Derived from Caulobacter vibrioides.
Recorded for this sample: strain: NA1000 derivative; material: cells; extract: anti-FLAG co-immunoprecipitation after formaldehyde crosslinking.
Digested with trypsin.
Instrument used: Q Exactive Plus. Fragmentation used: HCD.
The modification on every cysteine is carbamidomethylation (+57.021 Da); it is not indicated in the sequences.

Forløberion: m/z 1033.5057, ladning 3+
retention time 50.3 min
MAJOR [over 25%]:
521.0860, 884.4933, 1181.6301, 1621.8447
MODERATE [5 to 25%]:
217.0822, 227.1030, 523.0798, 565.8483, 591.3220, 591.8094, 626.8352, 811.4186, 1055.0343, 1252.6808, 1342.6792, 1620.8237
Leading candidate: TDAQGFDALASLSSNPEAAAPAEPKIDAQGR - about even, 60%
Peaks accounted for: 1181.6301 -> y11 | 884.4933 -> y8 | 591.3220 -> y11^2+ | 1620.8237 -> y16 | 1055.0343 -> y21^2+ | 1252.6808 -> y12 | 626.8352 -> y12^2+ | 217.0822 -> b2 | 227.1030 -> int. PE